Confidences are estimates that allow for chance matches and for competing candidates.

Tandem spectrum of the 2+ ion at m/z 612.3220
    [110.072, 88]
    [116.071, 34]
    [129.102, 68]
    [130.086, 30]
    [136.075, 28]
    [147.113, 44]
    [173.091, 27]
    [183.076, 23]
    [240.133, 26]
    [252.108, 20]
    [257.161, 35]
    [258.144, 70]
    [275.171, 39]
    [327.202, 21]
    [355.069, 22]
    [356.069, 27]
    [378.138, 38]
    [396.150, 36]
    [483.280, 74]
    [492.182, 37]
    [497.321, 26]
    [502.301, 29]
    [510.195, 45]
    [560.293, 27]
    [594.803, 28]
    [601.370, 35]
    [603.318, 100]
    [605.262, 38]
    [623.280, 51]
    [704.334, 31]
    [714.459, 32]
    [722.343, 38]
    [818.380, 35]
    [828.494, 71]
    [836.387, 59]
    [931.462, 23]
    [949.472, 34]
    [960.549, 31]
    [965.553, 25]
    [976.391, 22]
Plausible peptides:
1. [Acetyl]-SEHNLVNIQK (99%)
PTMs: acetylation on the N-terminus; Formula: C52H86N16O18; Calculated monoisotopic mass: 1222.6306 Da; Mass error: -0.9 ppm; Explained intensity: 79%; Protein's organism: Homo sapiens; Observed mass: 1222.629 Da; Order taken from the database: S1-E2
Peak labels:
110.072,immonium H
129.102,y1-H2O
130.086,y1-NH3
147.113,y1
252.108,int. HN
257.161,y2-H2O
258.144,y2-NH3
275.171,y2
327.202,int. NLV
378.138,b3-H2O
396.150,b3
483.280,y8++
492.182,b4-H2O
502.301,y4
510.195,b4
601.370,y5
603.318,parent-H2O++
605.262,b5-H2O
623.280,b5
704.334,b6-H2O
714.459,y6
722.343,b6
818.380,b7-H2O
828.494,y7
836.387,b7
931.462,b8-H2O
949.472,b8
965.553,y8

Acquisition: The sample comes from Homo sapiens. Digestion enzyme: trypsin. Tandem mass spectra were obtained by HCD.